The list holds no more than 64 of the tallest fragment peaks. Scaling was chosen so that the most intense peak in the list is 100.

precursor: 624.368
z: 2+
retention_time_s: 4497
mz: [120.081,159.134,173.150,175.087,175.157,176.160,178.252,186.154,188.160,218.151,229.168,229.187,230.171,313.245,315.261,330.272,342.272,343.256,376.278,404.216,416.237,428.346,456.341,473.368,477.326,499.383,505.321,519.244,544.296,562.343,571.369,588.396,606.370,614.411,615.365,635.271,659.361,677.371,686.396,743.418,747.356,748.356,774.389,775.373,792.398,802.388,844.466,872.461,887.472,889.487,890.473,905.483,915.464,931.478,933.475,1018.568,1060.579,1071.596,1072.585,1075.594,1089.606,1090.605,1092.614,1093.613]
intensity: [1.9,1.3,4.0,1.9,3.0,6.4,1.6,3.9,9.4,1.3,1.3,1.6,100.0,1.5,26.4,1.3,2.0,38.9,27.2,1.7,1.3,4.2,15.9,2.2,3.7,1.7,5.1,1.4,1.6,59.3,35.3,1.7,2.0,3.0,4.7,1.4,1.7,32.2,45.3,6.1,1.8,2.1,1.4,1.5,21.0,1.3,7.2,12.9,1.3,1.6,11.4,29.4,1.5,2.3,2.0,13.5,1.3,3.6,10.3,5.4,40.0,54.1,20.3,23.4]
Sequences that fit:
1. [+229.1629]-LLDDGEK[+229.1629] (near certain, 99%)
Modified residues: a TMT 6/10/11-plex tag on the N-terminus and a TMT 6/10/11-plex tag on K7 | Intensity explained: 65% | Bonds covered: 6 of 6 | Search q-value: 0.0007 | Taxon: Desulfitobacterium hafniense | Neutral mass: 1246.721 Da | Stretches of unproven order: none
Explained peaks: cleaved tag 230.171 | y3 562.343 | b4 686.396 | b1 343.256 | b3 571.369 | y4 677.371 | y6 905.483 | y1 376.278 | a1 315.261 | y5 792.398 | b2 456.341 | b6 872.461 | a6 844.466 | b5 743.418 | y2 505.321 | precursor-H2O^2 615.365 | a2 428.346 | y4-H2O 659.361 | y5-NH3 775.373 | y5-H2O 774.389 | y6-H2O 887.472

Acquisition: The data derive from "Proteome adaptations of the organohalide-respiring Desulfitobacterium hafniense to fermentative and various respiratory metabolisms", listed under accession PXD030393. Sampled organism(s): Desulfitobacterium hafniense DCB-2. Sample details: strain: DCB-2; material: cells; extract: OFF-Gel peptide fraction; fraction: 01. The digesting enzyme was trypsin. Instrument: Orbitrap Fusion Lumos, HCD.